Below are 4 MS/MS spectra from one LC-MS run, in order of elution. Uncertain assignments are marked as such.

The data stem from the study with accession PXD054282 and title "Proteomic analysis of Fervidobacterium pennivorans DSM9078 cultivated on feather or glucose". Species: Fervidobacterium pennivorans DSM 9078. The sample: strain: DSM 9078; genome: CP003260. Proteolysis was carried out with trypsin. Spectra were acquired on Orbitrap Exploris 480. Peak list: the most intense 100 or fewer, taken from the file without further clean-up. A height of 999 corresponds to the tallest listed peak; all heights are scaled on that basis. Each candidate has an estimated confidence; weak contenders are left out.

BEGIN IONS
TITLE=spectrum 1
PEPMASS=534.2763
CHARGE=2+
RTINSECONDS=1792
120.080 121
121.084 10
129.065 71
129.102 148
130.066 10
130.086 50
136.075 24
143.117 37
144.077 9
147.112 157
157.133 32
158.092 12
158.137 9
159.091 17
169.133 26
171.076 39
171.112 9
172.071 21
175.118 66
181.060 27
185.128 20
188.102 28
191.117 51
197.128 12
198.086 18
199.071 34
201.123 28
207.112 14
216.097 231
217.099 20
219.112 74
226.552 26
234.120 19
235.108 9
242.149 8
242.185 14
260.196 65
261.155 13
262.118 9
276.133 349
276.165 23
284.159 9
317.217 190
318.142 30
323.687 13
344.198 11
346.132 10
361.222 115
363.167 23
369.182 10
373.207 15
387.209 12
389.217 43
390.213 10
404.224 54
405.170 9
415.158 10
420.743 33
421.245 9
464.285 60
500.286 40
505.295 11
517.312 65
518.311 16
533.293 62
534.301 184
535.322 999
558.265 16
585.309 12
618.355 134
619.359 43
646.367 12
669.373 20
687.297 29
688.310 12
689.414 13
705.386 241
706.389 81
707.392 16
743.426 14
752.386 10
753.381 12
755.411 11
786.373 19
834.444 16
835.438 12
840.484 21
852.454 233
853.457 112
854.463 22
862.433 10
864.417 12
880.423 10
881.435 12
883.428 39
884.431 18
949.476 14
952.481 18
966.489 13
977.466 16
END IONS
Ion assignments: -
Best candidate: unassigned

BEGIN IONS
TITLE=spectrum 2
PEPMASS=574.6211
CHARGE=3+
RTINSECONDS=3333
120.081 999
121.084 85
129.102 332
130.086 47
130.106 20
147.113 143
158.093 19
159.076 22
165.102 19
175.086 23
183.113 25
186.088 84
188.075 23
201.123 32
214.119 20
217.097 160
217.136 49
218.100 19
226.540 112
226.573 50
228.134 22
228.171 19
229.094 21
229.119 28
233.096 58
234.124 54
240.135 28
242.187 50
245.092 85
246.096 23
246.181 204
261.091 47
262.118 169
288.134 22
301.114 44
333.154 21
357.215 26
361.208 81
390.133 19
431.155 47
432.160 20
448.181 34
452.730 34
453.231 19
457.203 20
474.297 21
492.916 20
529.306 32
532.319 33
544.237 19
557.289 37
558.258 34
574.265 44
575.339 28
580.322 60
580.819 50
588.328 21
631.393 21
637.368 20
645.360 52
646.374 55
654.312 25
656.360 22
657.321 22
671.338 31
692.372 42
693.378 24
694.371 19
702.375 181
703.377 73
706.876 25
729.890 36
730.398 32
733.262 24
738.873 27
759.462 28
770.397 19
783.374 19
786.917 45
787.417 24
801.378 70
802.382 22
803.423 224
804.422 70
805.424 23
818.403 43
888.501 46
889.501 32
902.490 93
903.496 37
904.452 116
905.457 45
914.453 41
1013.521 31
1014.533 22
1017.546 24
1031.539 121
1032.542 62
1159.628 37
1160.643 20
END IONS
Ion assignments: y4 = 529.31, y5 = 692.37, y7 = 904.45, y7 2+ = 452.73, b2 = 214.12, b7 = 818.40, y1-NH3 = 158.09, b7-NH3 = 801.38, immonium F = 120.08, immonium F isotope = 121.08, y7 2+ isotope = 453.23, y5 isotope = 693.38, b7-NH3 isotope = 802.38, y7 isotope = 905.46
Best candidate: VNFENLTPDYPKER
Posterior probability: 0.50
Likely co-fragmented peptide: FNADIKEVTGGNIDVK, charge 3, m/z 573.97; its peaks: y1 = 147.11, y2 = 246.18, b2 = 262.12, b3 = 333.15, y3 = 361.21, b4 = 448.18, y6 = 645.36, y7 = 702.38, y8 = 803.42, y9 = 902.49, y10 = 1031.54, y11 = 1159.63

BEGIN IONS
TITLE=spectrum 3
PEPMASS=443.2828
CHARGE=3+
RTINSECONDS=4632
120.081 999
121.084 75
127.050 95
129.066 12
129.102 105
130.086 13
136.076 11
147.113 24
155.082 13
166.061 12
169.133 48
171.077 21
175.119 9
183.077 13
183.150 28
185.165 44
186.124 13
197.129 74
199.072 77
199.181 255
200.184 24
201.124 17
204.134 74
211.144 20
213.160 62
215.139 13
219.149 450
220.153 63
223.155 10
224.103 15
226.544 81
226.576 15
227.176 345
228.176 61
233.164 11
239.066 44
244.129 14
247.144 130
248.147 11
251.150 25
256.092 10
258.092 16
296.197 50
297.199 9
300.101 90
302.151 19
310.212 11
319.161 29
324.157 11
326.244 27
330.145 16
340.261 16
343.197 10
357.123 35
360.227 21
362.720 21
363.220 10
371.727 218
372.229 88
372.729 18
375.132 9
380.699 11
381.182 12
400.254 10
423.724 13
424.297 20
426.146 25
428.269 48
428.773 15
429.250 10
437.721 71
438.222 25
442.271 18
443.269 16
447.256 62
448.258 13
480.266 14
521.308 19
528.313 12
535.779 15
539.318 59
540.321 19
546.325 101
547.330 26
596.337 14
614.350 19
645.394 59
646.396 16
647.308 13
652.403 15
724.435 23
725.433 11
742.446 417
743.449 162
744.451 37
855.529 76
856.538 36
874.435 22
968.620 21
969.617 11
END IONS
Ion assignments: -
Best candidate: not identified

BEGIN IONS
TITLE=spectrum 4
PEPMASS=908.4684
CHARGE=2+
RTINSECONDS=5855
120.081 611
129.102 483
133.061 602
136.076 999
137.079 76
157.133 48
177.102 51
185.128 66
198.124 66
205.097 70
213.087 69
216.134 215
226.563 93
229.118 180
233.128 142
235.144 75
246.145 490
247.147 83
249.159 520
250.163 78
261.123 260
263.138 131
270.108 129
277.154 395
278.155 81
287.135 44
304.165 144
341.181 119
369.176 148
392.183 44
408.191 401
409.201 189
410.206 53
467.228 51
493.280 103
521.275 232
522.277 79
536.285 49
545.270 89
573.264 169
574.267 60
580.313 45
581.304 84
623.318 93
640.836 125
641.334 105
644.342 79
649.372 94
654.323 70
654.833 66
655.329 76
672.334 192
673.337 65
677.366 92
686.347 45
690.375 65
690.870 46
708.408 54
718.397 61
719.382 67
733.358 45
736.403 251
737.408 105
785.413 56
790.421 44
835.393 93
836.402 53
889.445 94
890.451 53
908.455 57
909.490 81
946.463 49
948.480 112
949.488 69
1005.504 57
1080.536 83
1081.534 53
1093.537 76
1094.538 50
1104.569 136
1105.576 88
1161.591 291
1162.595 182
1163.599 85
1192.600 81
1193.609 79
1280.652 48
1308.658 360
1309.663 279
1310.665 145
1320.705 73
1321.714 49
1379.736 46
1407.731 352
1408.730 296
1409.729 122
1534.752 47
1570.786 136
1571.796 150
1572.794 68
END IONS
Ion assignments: -
Best candidate: none found